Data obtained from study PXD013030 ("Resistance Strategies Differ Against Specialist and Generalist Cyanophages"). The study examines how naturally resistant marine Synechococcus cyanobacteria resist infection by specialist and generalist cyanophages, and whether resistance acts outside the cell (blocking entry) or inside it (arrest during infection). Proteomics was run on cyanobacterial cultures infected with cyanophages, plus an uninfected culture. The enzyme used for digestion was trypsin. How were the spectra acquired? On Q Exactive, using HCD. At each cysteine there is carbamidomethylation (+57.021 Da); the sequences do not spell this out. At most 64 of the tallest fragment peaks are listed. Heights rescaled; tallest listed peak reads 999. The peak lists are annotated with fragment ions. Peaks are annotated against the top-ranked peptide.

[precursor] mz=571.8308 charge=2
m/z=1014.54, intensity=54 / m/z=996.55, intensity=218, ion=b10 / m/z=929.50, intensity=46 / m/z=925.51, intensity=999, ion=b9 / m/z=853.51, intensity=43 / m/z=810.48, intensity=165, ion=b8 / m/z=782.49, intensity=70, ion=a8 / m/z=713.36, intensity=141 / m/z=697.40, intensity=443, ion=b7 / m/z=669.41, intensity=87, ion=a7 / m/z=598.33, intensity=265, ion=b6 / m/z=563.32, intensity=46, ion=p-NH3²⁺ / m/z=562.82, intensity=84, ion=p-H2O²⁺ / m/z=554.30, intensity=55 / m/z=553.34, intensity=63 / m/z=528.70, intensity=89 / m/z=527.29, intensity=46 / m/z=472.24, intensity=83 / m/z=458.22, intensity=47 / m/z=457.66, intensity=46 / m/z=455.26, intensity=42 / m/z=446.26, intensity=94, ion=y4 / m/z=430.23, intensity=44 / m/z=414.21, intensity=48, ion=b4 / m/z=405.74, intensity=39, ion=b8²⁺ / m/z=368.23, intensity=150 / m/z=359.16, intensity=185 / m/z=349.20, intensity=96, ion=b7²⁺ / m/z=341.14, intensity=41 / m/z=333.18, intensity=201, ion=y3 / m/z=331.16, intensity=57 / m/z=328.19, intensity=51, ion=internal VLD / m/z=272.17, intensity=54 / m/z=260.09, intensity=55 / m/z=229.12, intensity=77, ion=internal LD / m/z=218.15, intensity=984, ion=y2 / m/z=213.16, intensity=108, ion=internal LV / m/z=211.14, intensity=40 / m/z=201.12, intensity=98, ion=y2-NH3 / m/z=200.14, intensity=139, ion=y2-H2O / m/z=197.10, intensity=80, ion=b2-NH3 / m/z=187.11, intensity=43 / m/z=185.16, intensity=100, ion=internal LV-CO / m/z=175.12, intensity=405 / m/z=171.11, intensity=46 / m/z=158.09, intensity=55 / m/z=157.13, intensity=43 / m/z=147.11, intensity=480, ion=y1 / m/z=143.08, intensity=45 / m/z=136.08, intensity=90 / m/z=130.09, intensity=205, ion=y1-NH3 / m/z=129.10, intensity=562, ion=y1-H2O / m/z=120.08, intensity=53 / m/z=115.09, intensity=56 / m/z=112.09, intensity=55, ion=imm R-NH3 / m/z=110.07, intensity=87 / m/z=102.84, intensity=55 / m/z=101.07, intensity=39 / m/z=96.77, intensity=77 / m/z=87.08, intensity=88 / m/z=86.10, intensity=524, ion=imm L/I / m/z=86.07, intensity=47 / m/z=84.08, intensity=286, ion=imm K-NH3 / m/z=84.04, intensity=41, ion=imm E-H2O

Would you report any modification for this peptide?
No modification to report.

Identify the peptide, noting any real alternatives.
{"GRAEALVLDAK": "almost certain, 99%"}

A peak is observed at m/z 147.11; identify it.
The peak at m/z 147.11 belongs to y1, i.e. the last residue (K), charge 1+.

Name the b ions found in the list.
b4, b6, b7, b8, b9 and b10.

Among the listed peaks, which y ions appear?
y1, y2, y3 and y4.